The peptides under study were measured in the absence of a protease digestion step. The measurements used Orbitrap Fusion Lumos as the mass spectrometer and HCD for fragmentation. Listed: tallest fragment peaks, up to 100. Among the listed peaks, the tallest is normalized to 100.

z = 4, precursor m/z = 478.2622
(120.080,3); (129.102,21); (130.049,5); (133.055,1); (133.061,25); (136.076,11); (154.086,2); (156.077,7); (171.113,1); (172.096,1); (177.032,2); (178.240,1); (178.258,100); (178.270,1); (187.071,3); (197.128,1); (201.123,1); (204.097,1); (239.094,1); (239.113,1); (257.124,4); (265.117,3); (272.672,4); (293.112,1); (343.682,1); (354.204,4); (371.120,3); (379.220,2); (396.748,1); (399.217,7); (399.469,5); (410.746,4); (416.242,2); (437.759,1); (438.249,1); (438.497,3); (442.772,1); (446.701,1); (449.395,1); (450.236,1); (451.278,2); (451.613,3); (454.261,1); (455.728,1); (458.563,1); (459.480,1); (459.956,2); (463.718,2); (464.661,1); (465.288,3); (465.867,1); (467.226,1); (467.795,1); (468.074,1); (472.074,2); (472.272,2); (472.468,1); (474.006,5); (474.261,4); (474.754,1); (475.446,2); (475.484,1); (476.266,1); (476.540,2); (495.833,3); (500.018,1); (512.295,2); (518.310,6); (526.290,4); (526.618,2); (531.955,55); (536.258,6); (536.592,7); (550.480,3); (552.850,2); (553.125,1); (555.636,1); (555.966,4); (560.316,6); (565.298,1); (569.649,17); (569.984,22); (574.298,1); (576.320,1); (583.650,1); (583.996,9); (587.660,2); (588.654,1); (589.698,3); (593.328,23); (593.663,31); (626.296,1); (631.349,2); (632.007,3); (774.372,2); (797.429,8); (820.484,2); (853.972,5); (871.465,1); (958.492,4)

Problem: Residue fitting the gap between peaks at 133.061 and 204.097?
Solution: The difference is 71.036, which corresponds to alanine (A), residue mass 71.037.

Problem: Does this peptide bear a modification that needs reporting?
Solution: No, none to report.

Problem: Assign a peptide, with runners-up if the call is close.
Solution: RMKKYLSKTGREDIAN (99%)

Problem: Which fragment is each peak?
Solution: y1 (133.06); y2 (204.10); y7 (774.37); b3 (416.24); b4(2+) (272.67); b5(2+) (354.20); b6 (820.48); b6(2+) (410.75); b7(2+) (454.26); b8(2+) (518.31); b13(2+) (797.43); b13(3+) (531.96); b14(2+) (853.97); b14(3+) (569.65); b15(3+) (593.33); y2-NH3 (187.07); b3-NH3 (399.22); b9-NH3(2+) (560.32); precursor-NH3(4+) (474.01); imm(Y) (136.08); precursor-NH3(4+) isotope (474.26); b14(3+) isotope (569.98); b15(3+) isotope (593.66)

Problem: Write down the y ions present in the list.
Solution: y1, y2 and y7.

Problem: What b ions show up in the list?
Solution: b3, b4, b5, b6, b7, b8, b13, b14 and b15.